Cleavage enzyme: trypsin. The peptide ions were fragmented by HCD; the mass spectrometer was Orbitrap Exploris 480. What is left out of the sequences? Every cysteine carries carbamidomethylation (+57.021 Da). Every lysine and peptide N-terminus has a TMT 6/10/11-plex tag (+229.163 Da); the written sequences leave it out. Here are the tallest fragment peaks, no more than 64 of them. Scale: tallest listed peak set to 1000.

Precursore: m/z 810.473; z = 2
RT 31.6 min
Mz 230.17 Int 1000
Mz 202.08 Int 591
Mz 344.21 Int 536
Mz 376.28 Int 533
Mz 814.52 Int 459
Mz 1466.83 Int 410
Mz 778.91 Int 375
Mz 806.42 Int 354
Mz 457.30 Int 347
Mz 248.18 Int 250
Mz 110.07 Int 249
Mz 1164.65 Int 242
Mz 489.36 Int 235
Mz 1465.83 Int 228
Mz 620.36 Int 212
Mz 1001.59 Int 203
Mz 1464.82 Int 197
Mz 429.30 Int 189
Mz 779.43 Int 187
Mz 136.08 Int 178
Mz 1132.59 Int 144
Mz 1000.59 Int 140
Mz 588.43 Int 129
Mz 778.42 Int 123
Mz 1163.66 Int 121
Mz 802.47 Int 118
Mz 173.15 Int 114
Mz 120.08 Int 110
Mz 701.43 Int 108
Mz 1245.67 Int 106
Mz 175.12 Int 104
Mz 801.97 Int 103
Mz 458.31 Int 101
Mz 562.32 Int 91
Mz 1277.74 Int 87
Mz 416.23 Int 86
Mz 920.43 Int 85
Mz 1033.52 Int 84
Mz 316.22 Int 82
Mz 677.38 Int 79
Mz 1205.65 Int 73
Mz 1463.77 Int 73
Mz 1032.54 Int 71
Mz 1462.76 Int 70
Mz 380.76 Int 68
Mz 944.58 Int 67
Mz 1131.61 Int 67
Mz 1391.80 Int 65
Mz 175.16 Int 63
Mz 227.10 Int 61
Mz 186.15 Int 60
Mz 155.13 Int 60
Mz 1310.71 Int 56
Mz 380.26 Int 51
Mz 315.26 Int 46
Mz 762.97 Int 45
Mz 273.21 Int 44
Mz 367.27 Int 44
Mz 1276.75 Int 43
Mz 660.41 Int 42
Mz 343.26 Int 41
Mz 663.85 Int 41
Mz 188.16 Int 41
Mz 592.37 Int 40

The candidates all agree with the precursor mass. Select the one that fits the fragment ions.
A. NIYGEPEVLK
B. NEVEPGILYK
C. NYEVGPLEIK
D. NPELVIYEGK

Answer A: NIYGEPEVLK.

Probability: 0.99
Ion assignments: {"230.17": "cleaved tag", "344.21": "b1", "376.28": "y1", "814.52": "y5", "806.42": "b5", "457.30": "b2", "489.36": "y2", "620.36": "b3", "429.30": "a2", "136.08": "imm(Y)", "1000.59": "y7", "588.43": "y3", "1163.66": "y8", "316.22": "a1", "677.38": "b4", "592.37": "a3"}